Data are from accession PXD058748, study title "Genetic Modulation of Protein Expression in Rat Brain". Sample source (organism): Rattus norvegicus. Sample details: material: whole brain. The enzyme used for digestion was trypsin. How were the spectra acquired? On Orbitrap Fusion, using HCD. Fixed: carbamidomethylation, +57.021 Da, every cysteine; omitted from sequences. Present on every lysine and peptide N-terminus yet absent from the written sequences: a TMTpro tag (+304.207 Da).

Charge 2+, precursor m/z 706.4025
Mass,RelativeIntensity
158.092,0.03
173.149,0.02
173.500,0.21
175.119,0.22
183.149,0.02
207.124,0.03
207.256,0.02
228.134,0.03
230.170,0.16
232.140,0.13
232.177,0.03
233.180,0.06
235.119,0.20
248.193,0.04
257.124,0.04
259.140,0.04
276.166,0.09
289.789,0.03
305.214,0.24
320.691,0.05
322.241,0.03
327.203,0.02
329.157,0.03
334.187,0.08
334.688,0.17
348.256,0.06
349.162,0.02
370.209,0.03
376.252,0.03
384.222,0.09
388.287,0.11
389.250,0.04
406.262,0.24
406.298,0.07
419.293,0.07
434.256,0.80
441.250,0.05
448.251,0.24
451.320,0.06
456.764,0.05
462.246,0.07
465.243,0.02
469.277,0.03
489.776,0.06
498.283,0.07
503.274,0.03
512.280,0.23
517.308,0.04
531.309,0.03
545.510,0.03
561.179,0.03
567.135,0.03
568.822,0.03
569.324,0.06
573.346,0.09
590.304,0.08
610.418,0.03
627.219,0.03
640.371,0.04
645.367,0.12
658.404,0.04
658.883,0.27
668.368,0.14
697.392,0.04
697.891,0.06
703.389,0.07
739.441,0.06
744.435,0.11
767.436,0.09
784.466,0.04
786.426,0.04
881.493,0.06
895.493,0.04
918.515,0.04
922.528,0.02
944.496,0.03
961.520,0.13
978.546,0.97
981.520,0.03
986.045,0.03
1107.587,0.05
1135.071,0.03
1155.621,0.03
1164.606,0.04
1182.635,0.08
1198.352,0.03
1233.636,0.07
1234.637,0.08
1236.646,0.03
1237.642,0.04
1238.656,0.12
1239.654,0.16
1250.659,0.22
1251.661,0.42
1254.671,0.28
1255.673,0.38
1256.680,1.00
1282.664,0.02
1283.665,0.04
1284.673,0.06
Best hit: EPHVQQITR
Conf.: almost certain, 99%
Lower-ranked matches: none
Theoretical neutral mass: 1410.7904 Da
Share of listed intensity explained: 44%
Backbone bonds with an ion: 8 of 8
Observed mass: 1410.790 Da
Labelled peaks:
m/z 175.119: y1 +R
m/z 276.166: y2 +T
m/z 389.250: y3 +I
m/z 517.308: y4 +Q
m/z 645.367: y5 +Q
m/z 744.435: y6 +V
m/z 881.493: y7 +H
m/z 441.250: y7++
m/z 978.546: y8 +P
m/z 489.776: y8++
m/z 434.256: b1 +E
m/z 531.309: b2 +P
m/z 668.368: b3 +H
m/z 767.436: b4 +V
m/z 384.222: b4++
m/z 895.493: b5 +Q
m/z 448.251: b5++
m/z 512.280: b6++ +Q
m/z 568.822: b7++ +I
m/z 158.092: y1-NH3
m/z 259.140: y2-NH3
m/z 961.520: y8-NH3
m/z 503.274: b6-H2O++
m/z 406.262: a1
m/z 640.371: a3
m/z 739.441: a4
m/z 697.392: parent-H2O++
m/z 697.891: parent-NH3++
m/z 334.187: int(PHV)
m/z 370.209: int(QQI)
m/z 462.246: int(PHVQ)
m/z 469.277: int(VQQI)
m/z 590.304: int(PHVQQ)
m/z 703.389: int(PHVQQI)
m/z 305.214: tag ion